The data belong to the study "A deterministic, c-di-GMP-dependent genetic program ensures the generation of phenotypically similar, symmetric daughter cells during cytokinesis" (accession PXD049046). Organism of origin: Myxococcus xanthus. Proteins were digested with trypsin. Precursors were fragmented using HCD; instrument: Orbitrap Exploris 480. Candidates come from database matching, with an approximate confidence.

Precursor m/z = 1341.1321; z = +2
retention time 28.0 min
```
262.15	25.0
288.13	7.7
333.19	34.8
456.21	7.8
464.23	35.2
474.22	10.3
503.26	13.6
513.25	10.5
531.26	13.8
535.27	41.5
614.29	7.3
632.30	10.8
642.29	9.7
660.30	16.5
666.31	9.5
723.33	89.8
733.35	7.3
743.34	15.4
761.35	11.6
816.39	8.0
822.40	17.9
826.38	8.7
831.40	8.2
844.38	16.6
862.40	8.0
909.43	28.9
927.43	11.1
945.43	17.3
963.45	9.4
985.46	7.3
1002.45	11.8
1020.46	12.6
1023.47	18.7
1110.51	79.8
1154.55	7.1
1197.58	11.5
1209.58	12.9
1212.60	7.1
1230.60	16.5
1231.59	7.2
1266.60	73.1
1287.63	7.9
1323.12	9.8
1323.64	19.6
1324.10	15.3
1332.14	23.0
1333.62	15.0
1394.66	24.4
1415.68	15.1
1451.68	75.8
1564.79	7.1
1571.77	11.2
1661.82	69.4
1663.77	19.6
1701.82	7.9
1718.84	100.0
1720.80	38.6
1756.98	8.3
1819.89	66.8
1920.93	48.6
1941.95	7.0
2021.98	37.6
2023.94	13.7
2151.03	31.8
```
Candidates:
1. WTSGVETTTGPLGQGVSNSVGMAMASR: 98%
Modified residues: none
Elemental formula: C111H181N33O40S2
Calculated monoisotopic mass: 2680.2585 Da
Precursor error: -3.3 ppm
Intensity explained: 84%
Neutral mass: 2680.250 Da
Ions assigned: 262.15: y2, 333.19: y3, 464.23: y4, 535.27: y5, 666.31: y6, 723.33: y7, 822.40: y8, 909.43: y9, 1023.47: y10, 1110.51: y11, 1209.58: y12, 1266.60: y13, 1394.66: y14, 1451.68: y15, 1661.82: y17, 831.40: y17^2, 1718.84: y18, 1819.89: y19, 1920.93: y20, 2021.98: y21, 2151.03: y22, 1197.58: y25^2, 288.13: b2, 531.26: b5, 660.30: b6, 761.35: b7, 862.40: b8, 963.45: b9, 1020.46: b10, 1230.60: b12, 1287.63: b13, 1415.68: b14, 1571.77: b16, 1701.82: y18-17, 513.25: b5-18, 642.29: b6-18, 743.34: b7-18, 844.38: b8-18, 945.43: b9-18, 1002.45: b10-18, 1212.60: b12-18, 503.26: a5, 632.30: a6, 733.35: a7, 1332.14: parent-18^2